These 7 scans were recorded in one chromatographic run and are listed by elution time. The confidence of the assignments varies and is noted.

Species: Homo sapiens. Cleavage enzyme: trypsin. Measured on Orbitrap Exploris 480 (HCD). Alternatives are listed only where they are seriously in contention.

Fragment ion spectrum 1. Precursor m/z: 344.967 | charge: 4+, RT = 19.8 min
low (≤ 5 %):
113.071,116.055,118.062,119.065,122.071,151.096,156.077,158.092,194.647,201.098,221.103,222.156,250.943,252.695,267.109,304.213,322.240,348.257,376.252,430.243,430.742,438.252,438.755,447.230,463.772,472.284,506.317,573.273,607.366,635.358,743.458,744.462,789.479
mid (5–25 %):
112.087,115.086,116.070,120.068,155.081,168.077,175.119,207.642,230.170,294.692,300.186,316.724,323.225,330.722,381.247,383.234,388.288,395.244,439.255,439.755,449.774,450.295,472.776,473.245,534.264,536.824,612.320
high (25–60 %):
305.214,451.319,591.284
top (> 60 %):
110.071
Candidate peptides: not identified

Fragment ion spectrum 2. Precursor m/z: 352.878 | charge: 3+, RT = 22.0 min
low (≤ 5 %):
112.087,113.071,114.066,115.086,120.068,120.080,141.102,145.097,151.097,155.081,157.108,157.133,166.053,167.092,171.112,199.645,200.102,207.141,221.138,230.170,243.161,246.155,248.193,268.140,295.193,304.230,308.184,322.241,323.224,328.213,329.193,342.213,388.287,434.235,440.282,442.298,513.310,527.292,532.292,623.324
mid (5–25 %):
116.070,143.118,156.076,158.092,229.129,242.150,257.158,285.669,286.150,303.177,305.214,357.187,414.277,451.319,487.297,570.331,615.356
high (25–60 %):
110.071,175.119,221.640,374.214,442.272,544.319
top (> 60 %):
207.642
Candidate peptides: {"[TMTpro]-HAGLAGAR": "99%"}
Matched intensity: 69%; Organism: Homo sapiens; Residues the ladder does not order: none
Fragment assignments: imm H (110.07), imm R-NH3 (112.09), internal GL-CO (143.12), y1-H2O (157.11), y1-NH3 (158.09), internal GL (171.11), y1 (175.12), internal AGA (200.10), b1++ (221.64), y2-NH3 (229.13), internal AGL (242.15), y2 (246.16), b2++ (257.16), b3++ (285.67), y3-NH3 (286.15), y3 (303.18), cleaved tag (305.21), y7++ (308.18), b4++ (342.21), y4-NH3 (357.19), y4 (374.21), a1 (414.28), b1 (442.27), y5 (487.30), b2 (513.31), y6-NH3 (527.29), y6 (544.32), b3 (570.33), y7 (615.36)

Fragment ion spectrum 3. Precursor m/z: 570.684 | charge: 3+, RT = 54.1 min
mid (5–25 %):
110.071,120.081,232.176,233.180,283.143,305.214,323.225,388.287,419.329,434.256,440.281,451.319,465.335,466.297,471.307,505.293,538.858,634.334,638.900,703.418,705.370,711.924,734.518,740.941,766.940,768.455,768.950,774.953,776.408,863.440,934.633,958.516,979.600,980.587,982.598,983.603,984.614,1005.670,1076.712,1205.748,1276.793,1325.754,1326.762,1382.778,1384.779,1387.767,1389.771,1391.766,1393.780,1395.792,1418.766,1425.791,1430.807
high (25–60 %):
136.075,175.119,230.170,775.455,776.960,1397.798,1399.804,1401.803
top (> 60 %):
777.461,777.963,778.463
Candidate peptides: unassigned

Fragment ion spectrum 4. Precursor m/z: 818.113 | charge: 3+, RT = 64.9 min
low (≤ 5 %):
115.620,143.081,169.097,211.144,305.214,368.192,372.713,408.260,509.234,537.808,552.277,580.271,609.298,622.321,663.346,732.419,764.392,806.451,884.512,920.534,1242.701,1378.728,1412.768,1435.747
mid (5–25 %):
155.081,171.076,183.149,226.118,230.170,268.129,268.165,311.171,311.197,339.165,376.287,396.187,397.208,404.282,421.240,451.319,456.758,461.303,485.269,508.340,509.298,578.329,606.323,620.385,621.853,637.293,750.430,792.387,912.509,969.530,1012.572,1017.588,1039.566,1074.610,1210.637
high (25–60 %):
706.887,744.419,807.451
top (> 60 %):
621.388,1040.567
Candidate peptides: {"[TMTpro]-VGP[Oxidation]P[Oxidation]GPAGAP[Oxidation]GPAGPLGEP[Oxidation]GK[TMTpro]": "75%", "something unlisted": "25%"}
Fragment assignments: internal GP[Oxidation]-CO (143.08), internal GP (155.08), internal PA (169.10), internal GP[Oxidation] (171.08), internal PL-CO (183.15), internal PL (211.14), internal GPA (226.12), internal P[Oxidation]GP (268.13), internal GPL (268.17), cleaved tag (305.21), y3++ (311.20), internal P[Oxidation]GPA (339.17), a1 (376.29), internal P[Oxidation]GPAG (396.19), internal PLGE (397.21), b1 (404.28), y1 (451.32), b2 (461.30), y2 (508.34), internal P[Oxidation]P[Oxidation]GPAG (509.23), y7++ (509.30), y8++ (537.81), y3 (621.39), y10++ (621.85), y12++ (706.89), y4-H2O (732.42), b5 (744.42), y4 (750.43), y5 (807.45), a7 (884.51), b7 (912.51), y6 (920.53), b8 (969.53), a9 (1012.57), y7 (1017.59), b9 (1040.57), y8 (1074.61), b11 (1210.64), y10 (1242.70), b13 (1378.73), y12 (1412.77), b14 (1435.75)

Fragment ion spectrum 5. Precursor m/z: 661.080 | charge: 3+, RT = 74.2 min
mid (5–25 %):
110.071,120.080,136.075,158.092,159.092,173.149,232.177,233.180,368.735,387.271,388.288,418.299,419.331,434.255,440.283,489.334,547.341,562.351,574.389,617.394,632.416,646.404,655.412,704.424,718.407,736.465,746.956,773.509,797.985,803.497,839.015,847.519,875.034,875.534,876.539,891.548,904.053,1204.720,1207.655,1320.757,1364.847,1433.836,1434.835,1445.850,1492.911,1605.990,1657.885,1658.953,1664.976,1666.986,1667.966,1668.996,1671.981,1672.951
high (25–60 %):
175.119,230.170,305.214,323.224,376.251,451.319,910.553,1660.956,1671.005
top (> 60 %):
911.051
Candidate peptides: none found

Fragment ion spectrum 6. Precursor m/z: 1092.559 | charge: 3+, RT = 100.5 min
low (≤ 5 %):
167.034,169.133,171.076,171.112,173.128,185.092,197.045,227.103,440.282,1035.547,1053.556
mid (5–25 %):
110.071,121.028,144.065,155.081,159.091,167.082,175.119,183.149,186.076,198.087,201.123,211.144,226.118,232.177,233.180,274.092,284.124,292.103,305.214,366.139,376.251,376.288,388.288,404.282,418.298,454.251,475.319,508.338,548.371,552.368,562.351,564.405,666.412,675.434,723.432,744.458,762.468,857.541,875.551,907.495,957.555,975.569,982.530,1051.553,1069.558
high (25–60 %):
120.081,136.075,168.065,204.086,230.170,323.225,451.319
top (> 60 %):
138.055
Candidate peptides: {"[TMTpro]-VASISLPTSC[Carbamidomethyl]ASAGTQ[Deamidated]C[Carbamidomethyl]LISGWGNTK[TMTpro]": "55%", "[TMTpro]-VASISLPTSC[Carbamidomethyl]ASAGTQC[Carbamidomethyl]LISGWGNTK[TMTpro] selected as M+1": "35%"}
Organism: Bos taurus
Fragment assignments for the leading candidate: imm W (159.09), cleaved tag (305.21), a1 (376.29), b1 (404.28), y1 (451.32), b2 (475.32), y2 (552.37), b3 (562.35), y3 (666.41), b4 (675.43), y4 (723.43), b5-H2O (744.46), b5 (762.47), b6-H2O (857.54), b6 (875.55), y7-H2O (1035.55), y7 (1053.56)

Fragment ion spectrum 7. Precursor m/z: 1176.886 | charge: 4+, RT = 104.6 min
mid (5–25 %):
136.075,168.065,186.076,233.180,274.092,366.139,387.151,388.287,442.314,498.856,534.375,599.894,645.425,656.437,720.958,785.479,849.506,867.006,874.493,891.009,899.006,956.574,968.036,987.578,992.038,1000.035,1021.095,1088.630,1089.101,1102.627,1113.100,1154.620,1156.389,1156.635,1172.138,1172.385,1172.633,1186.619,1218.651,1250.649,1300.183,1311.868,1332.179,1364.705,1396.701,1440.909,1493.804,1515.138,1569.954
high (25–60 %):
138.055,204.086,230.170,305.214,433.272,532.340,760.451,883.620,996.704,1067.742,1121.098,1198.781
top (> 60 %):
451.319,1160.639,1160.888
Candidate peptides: {"[TMTpro]-QVLDNLTM[Oxidation]EK[TMTpro]SDLEMQYETLQEELMALK[TMTpro]K[TMTpro] selected as M+1": "75%", "[TMTpro]-QVLDNLTMEK[TMTpro]SDLEM[Oxidation]QYETLQEELMALK[TMTpro]K[TMTpro] selected as M+1": "25%"}
Organism: Homo sapiens
Fragment assignments for the leading candidate: imm Y (136.08), cleaved tag (305.21), internal QEE (387.15), b1 (433.27), y2++ (442.31), y1 (451.32), y3++ (498.86), b2 (532.34), y4++ (534.38), y5++ (599.89), b3 (645.43), y6++ (656.44), y7++ (720.96), b4 (760.45), y8++ (785.48), y9++ (849.51), b5 (874.49), y2 (883.62), b10++ (899.01), y11++ (956.57), b6 (987.58), y3 (996.70), b12++ (1000.04), y12++ (1021.10), y4 (1067.74), b7 (1088.63), y13++ (1102.63), b14++ (1121.10), parent-CH4SO++++ (1160.64), parent-CH4SO++++ isotope (1160.89), parent-H2O++++ (1172.14), parent-NH3++++ (1172.39), parent-NH3++++ isotope (1172.63), b15++ (1186.62), y5 (1198.78), b16++ (1250.65), y6 (1311.87), b17++ (1332.18), b9 (1364.71), b18++ (1396.70), y7 (1440.91), y8 (1569.95)